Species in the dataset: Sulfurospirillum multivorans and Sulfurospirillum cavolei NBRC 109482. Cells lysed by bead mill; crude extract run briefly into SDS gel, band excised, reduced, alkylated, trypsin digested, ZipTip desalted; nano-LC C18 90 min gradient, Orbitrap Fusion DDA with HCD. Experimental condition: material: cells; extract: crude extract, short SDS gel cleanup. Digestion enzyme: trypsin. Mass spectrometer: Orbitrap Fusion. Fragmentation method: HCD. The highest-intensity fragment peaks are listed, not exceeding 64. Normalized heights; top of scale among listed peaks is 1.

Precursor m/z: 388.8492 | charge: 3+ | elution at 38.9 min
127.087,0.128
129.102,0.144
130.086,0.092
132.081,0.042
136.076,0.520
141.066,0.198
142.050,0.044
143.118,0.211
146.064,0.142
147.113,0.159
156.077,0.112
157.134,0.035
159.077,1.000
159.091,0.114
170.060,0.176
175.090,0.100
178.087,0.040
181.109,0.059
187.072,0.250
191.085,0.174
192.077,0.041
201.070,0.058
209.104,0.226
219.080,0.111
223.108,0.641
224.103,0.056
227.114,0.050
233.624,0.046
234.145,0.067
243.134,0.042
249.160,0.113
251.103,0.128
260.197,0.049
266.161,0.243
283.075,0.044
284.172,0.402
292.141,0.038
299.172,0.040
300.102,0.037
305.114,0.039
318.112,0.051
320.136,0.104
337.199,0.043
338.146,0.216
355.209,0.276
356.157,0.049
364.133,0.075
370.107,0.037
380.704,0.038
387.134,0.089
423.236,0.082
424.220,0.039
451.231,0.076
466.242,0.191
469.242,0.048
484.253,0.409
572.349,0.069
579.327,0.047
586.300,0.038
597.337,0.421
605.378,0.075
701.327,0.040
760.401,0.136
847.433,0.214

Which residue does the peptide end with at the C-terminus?
The residue is lysine (K).

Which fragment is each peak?
y1 +K	147.113
y2 +H	284.172
y3 +A	355.209
y4 +E	484.253
y5 +I	597.337
y5++	299.172
y6 +Y	760.401
y6++	380.704
y7 +S	847.433
y7++	424.220
b2 +DA	187.072
b3 +M	318.112
y1-H2O	129.102
y1-NH3	130.086
y2-H2O	266.161
y3-H2O	337.199
y4-H2O	466.242
y4-H2O++	233.624
y5-H2O	579.327
b3-H2O	300.102
b4-H2O	387.134
a2	159.077
int(AH-CO)	181.109
int(MS-CO)	191.085
int(MS-H2O)	201.070
int(AH)	209.104
int(MS)	219.080
int(SY-CO)	223.108
int(IE)	243.134
int(SY)	251.103
int(EAH-H2O)	320.136
int(EAH)	338.146
int(IEAH)	451.231
imm Y	136.076

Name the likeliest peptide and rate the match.
DAMSYIEAHK, high, 99%

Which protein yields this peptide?
Acyl carrier protein (acpP, A0AA86AQ08, Sulfurospirillum multivorans), residues 67 to 76.

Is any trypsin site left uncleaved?
No.